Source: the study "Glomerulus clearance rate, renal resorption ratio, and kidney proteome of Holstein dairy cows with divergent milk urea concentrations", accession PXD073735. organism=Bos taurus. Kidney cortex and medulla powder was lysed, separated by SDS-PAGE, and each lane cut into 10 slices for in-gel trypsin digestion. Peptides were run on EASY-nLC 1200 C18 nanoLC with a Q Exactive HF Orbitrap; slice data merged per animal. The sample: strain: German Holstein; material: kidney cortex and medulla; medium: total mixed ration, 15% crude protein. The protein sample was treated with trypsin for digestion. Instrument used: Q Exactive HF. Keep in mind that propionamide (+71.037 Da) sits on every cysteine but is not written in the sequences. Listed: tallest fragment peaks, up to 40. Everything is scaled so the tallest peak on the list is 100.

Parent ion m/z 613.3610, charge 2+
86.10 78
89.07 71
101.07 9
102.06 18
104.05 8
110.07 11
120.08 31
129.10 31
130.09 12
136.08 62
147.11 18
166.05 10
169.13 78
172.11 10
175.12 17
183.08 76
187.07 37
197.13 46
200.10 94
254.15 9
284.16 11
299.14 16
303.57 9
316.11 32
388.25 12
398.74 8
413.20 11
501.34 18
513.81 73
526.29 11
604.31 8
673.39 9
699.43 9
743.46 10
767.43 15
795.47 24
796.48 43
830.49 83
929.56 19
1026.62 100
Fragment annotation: Imm-L/I (86.10), Imm-Q (101.07), Imm-E (102.06), y1-H2O (129.10), y1-NH3 (130.09), y1 (147.11), internal PV-CO (169.13), a2 (172.11), b2-NH3 (183.08), internal PV (197.13), b2 (200.10), internal PVS (284.16), y3 (388.25), internal PVSE (413.20), y4 (501.34), y9(2+) (513.81), internal PVSEI (526.29), y6 (743.46), y7 (830.49), y8 (929.56), y9 (1026.62)
First choice: AQPVSEILQLK (confident, 99%)
PTMs: none; Calculated mass: 1224.7078 Da; Precursor mass error: -0.3 ppm; Share of listed intensity explained: 66%; Bond coverage: 7 of 10; From protein: Ectonucleotide pyrophosphatase/phosphodiesterase family member 3 (ENPP3, P15396); Species: Bos taurus